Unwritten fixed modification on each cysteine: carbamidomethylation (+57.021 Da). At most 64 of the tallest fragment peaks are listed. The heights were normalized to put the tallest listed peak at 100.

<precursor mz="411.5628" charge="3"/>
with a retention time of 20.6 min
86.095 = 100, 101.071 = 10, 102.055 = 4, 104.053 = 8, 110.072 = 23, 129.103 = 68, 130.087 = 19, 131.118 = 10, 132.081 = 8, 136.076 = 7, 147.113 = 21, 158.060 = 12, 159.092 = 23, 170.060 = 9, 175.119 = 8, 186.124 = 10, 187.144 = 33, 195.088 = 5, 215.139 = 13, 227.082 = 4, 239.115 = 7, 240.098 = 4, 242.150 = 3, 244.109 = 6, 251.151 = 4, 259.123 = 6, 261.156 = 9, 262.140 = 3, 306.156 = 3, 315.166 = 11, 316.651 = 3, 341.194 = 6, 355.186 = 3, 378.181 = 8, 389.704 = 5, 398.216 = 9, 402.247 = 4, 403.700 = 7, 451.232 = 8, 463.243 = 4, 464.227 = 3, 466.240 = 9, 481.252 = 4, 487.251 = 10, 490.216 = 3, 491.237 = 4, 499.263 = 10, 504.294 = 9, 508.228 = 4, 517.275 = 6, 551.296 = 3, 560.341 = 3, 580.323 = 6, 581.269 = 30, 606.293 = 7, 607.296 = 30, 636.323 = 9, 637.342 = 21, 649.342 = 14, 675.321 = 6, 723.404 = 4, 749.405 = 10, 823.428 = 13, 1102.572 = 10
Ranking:
  LQEILHTHNK (0.99)
PTMs: none | Chemical formula: C54H89N17O16 | Monoisotopic mass: 1231.6673 Da | Precursor error: -0.6 ppm | Bond coverage: 7 of 9 | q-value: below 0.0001 | From protein: Nitroreductase (FUT82_13830, A0A0B7GQ26) | Residues: 134-143 | Observed mass: 1231.667 Da | Order taken from the database: L1-Q2, E3-I4
Interpreted peaks:
- y1, 147.113
- y2, 261.156
- y3, 398.216
- y4, 499.263
- y5, 636.323
- y6, 749.405
- b2, 242.150
- y1-H2O, 129.103
- y1-NH3, 130.087
- y4-H2O, 481.252
- y9-NH3, 1102.572
- y9-H2O^2, 551.296
- internal-HTHN, 490.216
- L/I immonium, 86.095
- Q immonium, 101.071
- E immonium, 102.055
- H immonium, 110.072

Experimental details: The digest was prepared with trypsin. For these measurements the instrument was Q Exactive.